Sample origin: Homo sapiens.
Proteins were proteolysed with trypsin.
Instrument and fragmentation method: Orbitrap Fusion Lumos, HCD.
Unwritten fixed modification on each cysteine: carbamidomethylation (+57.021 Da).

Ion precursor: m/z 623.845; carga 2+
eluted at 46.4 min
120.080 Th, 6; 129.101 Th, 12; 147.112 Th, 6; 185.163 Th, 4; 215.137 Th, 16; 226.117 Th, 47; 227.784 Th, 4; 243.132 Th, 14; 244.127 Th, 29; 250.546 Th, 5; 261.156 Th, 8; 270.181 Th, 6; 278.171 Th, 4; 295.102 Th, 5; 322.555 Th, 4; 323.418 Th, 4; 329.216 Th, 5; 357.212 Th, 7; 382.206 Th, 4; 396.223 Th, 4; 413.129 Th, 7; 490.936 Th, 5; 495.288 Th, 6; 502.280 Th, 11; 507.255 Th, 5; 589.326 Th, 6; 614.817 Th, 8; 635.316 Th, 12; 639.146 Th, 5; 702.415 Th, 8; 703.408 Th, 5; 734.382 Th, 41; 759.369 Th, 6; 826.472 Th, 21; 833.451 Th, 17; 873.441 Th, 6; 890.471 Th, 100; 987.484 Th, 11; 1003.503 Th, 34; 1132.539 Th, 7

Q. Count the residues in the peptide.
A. A total of 12 residues.

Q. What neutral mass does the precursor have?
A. M = (m/z − 1.00728) × 2 = 1245.675 Da.

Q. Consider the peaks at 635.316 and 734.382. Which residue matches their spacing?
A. Gap: 99.066 | Match: valine (V) | Residue mass: 99.068

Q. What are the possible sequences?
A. GSVIGVVQM[Oxidation]VNK (high, 99%)

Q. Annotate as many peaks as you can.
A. 147.112 = y1 | 261.156 = y2 | 507.255 = y4 | 635.316 = y5 | 734.382 = y6 | 833.451 = y7 | 890.471 = y8 | 502.280 = y9 2+ | 244.127 = b3 | 357.212 = b4 | 129.101 = y1-H2O | 826.472 = y8-CH4SO | 873.441 = y8-NH3 | 226.117 = b3-H2O | 396.223 = b5-H2O | 495.288 = b6-H2O | 329.216 = a4 | 270.181 = int(VIG)

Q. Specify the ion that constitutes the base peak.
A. It is y8 at m/z 890.471: the last 8 residues (GVVQMVNK), charge 1+.

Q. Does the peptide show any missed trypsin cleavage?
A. Zero.

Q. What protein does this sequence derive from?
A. cAMP and cAMP-inhibited cGMP 3',5'-cyclic phosphodiesterase 10A (PDE10A, Q9Y233), residues 652 to 663.